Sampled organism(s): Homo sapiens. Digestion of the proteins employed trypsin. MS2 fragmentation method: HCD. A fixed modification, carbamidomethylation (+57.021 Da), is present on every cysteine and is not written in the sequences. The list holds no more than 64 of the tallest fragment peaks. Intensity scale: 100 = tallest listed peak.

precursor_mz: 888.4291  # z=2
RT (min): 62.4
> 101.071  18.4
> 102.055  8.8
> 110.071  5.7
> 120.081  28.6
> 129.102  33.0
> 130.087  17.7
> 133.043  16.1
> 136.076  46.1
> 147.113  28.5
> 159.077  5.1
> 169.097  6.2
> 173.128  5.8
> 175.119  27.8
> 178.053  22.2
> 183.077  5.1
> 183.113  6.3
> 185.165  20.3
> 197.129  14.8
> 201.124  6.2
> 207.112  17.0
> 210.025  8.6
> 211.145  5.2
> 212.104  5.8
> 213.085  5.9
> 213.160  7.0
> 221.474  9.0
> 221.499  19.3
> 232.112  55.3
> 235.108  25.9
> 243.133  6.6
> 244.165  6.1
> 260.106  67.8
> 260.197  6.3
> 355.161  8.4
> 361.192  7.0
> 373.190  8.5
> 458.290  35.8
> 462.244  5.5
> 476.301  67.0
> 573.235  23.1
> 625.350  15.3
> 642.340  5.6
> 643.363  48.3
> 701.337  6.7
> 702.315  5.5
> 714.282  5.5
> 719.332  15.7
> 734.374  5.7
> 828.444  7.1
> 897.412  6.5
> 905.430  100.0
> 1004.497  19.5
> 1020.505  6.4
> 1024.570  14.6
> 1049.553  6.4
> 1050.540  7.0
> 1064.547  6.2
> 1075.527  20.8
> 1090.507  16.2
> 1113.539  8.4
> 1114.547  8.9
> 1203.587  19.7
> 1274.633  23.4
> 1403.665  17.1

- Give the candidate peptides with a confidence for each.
  CVIEAQAVPCSVTWR [firm, 99%]

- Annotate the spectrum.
  immonium Q (101.07); immonium E (102.06); a(1) (133.04); y(1) (175.12); a(2) (232.11); b(2) (260.11); y(2) (361.19); b(3) (373.19); y(3) (462.24); b(6) (701.34); y(7) (905.43); y(8) (1004.50); y(9) (1075.53); y(10) (1203.59); y(11) (1274.63); y(12) (1403.67)